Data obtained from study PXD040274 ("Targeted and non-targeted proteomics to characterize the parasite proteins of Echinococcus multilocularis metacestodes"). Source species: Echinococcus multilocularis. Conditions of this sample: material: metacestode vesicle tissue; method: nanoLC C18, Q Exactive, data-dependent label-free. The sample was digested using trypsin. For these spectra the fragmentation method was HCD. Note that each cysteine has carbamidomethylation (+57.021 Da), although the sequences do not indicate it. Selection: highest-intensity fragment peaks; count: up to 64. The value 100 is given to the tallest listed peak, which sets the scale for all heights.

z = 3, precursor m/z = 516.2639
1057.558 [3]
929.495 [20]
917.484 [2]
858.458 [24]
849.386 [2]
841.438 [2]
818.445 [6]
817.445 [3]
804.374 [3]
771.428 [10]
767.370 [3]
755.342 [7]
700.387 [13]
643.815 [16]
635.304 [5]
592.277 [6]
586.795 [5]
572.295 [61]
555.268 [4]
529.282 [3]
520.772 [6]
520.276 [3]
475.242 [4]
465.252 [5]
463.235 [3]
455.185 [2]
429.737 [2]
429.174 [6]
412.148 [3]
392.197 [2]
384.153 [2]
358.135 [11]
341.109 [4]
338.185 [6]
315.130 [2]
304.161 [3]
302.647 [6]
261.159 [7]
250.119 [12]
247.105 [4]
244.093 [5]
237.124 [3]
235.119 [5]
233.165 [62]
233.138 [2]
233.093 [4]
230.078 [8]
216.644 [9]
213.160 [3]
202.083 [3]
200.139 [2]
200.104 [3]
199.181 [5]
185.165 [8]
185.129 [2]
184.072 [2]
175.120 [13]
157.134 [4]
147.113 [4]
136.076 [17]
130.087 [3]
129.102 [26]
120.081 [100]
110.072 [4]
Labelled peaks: y1 175.12 | y2 338.19 | y3 475.24 | y4 572.30 | y5 700.39 | y6 771.43 | y7 858.46 | y7++ 429.74 | y8 929.50 | y8++ 465.25 | y9 1057.56 | y9++ 529.28 | y10++ 586.80 | y11++ 643.82 | b2 261.16 | y4-NH3 555.27 | y7-NH3 841.44 | y9-H2O++ 520.28 | y9-NH3++ 520.77 | y11-NH3++ 635.30 | a2 233.17 | internal QA 200.10 | internal AK 200.14 | internal ND-CO 202.08 | internal ND 230.08 | internal PH 235.12 | internal DQ 244.09 | internal DQA 315.13 | internal NDQ 358.14 | internal NDQA 429.17 | Imm-H 110.07 | Imm-F 120.08 | Imm-Y 136.08
Putative peptide: FINDQASAKPHYR - firm, 99%
Modified residues: none
Molecular formula: C69H103N21O20
Calculated mass: 1545.7688 Da
Error: +0.7 ppm
Matched intensity: 75%
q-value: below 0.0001
Protein's organism: Echinococcus multilocularis
Measured neutral mass: 1545.770 Da